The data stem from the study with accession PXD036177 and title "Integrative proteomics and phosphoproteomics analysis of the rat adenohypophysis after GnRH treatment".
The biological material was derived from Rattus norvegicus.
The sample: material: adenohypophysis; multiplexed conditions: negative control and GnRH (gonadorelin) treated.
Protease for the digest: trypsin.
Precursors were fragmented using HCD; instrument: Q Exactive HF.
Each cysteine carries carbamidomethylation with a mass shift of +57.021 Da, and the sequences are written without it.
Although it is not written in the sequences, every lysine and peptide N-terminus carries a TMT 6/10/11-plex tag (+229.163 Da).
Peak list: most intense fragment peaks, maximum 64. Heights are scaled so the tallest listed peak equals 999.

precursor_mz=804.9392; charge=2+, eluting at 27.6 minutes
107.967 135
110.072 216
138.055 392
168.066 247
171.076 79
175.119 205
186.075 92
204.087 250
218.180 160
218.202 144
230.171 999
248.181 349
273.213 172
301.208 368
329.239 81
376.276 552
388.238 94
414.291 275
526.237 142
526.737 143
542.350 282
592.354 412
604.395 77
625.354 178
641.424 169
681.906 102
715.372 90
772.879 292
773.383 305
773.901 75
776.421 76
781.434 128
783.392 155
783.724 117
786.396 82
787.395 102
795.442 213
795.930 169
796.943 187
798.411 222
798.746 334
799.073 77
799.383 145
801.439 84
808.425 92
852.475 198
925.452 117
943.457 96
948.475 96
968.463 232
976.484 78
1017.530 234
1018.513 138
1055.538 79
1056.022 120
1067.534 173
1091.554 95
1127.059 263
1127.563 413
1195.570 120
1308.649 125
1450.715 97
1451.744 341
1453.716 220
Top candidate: AIQVCTDSEK
Conf.: near certain
Elemental formula: C62[13C]8H119N15[15N]2O23S
Calculated monoisotopic mass: 1607.8595 Da
Error: +2.7 ppm
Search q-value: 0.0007
Measured neutral mass: 1607.864 Da
Termini: one end was not made by the enzyme
Residues whose order the peaks leave open: T6-D7, S8-E9
Fragment assignments:
* 376.28 = y1
* 592.35 = y3
* 808.43 = y5
* 968.46 = y6
* 1067.53 = y7
* 1195.57 = y8
* 1308.65 = y9
* 301.21 = b1
* 414.29 = b2
* 542.35 = b3
* 641.42 = b4
* 801.44 = b5
* 1017.53 = b7
* 273.21 = a1
* 795.93 = parent-H2O^2+
* 230.17 = cleaved tag